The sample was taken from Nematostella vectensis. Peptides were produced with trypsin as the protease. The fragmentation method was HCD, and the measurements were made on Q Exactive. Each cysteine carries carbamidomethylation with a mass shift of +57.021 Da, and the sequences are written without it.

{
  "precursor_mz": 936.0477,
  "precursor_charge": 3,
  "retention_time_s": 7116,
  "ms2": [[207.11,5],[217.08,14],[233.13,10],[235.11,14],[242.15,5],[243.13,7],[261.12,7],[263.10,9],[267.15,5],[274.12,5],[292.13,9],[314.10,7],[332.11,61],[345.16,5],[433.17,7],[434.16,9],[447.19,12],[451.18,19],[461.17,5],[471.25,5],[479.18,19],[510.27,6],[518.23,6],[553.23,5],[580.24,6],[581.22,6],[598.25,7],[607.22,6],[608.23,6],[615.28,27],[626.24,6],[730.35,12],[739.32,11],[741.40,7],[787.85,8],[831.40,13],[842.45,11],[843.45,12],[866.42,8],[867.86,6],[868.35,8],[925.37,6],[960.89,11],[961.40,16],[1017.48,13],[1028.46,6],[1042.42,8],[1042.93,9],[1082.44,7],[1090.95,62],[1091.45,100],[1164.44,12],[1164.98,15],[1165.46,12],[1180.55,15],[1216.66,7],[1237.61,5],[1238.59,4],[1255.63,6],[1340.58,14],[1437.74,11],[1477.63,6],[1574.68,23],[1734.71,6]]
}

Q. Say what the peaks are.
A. [(510.27, "y(4)"), (730.35, "y(6)"), (831.40, "y(7)"), (1017.48, "y(8)"), (1180.55, "y(9)"), (1340.58, "y(10)"), (1477.63, "y(11)"), (739.32, "y(11)(2+)"), (1574.68, "y(12)"), (787.85, "y(12)(2+)"), (1734.71, "y(13)"), (867.86, "y(13)(2+)"), (925.37, "y(14)(2+)"), (960.89, "y(15)(2+)"), (1042.42, "y(16)(2+)"), (1090.95, "y(17)(2+)"), (217.08, "b(2)"), (332.11, "b(3)"), (479.18, "b(4)"), (626.24, "b(5)"), (1082.44, "y(17)-NH3(2+)"), (314.10, "b(3)-H2O"), (461.17, "b(4)-H2O"), (608.23, "b(5)-H2O"), (868.35, "b(7)-H2O"), (451.18, "a(4)"), (598.25, "a(5)"), (207.11, "YA-CO internal"), (233.13, "PY-CO internal"), (235.11, "YA internal"), (261.12, "PY internal"), (263.10, "DF internal"), (345.16, "WTG internal"), (447.19, "PYAD internal"), (607.22, "PYADC internal"), (961.40, "y(15)(2+) isotope"), (1091.45, "y(17)(2+) isotope")]

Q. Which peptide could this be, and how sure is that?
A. TDDFFPYADCPHCYWTGYFTSR
Certainty: high

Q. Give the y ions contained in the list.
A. y4, y6, y7, y8, y9, y10, y11, y12, y13, y14, y15, y16 and y17.

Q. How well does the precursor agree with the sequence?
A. The expected m/z is 936.0494, making the error -1.8 ppm.

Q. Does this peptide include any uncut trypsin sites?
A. Zero missed sites.

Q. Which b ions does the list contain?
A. b2, b3, b4 and b5.